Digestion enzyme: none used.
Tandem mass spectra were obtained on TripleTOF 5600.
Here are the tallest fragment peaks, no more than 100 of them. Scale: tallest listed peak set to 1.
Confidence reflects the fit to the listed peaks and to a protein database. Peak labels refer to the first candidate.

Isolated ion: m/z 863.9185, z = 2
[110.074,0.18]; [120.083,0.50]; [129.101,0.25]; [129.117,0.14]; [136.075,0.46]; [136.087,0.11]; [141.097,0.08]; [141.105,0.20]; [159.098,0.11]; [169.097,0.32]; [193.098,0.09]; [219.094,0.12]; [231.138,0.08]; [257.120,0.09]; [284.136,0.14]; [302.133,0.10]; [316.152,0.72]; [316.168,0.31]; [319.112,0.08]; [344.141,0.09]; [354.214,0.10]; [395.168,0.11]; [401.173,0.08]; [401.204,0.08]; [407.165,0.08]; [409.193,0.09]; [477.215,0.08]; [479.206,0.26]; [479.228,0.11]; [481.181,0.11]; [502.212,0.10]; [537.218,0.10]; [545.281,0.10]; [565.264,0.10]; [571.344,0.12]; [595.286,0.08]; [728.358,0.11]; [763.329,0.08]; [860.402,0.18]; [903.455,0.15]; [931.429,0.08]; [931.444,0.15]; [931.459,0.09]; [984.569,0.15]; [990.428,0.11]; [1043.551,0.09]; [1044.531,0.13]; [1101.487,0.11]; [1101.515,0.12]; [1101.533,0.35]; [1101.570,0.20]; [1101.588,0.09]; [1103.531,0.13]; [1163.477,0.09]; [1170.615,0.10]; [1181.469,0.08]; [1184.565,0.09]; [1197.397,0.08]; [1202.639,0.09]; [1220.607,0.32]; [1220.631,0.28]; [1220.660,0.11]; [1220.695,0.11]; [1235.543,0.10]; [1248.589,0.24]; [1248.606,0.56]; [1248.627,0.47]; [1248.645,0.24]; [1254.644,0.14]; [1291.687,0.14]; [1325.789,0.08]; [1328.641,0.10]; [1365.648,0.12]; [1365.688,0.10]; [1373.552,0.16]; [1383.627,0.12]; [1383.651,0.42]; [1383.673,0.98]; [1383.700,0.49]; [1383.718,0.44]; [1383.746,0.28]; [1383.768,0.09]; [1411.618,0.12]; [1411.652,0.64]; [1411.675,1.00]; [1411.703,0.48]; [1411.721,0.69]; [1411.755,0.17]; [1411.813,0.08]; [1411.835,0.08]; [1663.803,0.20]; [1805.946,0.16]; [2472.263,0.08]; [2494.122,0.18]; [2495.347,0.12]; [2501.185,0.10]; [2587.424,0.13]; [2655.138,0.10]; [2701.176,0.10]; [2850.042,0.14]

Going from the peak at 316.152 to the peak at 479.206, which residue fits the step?
The distance between the peaks is 163.054, which fits the residue mass of tyrosine (Y), 163.063.

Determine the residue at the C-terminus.
Glutamate, symbol E.

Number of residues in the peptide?
Residues: 15.

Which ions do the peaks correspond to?
m/z 219.094: y2 +AE
m/z 316.152: y3 +P
m/z 479.206: y4 +Y
m/z 302.133: b3 +EAT
m/z 860.402: b7
m/z 931.444: b8 +A
m/z 1044.531: b9 +L
m/z 1101.533: b10 +G
m/z 1248.627: b11 +F
m/z 1411.675: b12 +Y
m/z 903.455: a8
m/z 1220.607: a11
m/z 1383.673: a12
m/z 479.228: FYPA internal
m/z 120.083: immonium F
m/z 136.075: immonium Y

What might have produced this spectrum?
EATLRCWALGFYPAE (confidence 99%)

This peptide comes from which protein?
HLA class I histocompatibility antigen, A alpha chain (HLA-A, P04439), residues 222 to 236 (other genes whose proteins hold it: 6).